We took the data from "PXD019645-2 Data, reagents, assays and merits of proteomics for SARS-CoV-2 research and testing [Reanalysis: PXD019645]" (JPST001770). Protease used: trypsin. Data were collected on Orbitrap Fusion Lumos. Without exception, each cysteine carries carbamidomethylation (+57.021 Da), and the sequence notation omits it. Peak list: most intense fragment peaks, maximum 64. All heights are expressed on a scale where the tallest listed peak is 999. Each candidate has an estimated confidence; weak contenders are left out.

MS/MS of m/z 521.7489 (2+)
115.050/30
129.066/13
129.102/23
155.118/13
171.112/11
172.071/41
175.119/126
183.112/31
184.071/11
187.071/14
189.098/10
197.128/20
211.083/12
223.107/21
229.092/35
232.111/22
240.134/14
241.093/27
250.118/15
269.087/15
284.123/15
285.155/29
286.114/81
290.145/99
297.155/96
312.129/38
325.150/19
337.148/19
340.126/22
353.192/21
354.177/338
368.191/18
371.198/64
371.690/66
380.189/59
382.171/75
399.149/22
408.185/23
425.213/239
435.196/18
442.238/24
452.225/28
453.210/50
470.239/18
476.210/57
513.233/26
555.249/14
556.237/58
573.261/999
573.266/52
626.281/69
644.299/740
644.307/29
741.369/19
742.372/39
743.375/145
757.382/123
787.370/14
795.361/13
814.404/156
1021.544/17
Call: GGNGLAPGEDR [high, 99%]
Modifications: none | Theoretical neutral mass: 1041.4839 Da | Cleavages seen: 8 of 10 | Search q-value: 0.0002 | Order not shown by the fragments: G8-E9
Interpreted peaks: 115.05 [b2], 171.11 [int(GL)], 172.07 [int(GN)], 175.12 [y1], 187.07 [int(GE)], 211.08 [b3-H2O], 229.09 [b3], 269.09 [b4-NH3], 284.12 [int(PGE)], 285.16 [int(NGL)], 286.11 [b4], 290.15 [y2], 382.17 [b5-NH3], 399.15 [int(PGED)], 442.24 [a6], 452.23 [b6-H2O], 453.21 [b6-NH3], 470.24 [b6], 476.21 [y4], 513.23 [precursor-NH3²⁺], 555.25 [y5-H2O], 556.24 [y5-NH3], 573.26 [y5], 644.30 [y6], 757.38 [y7], 814.40 [y8]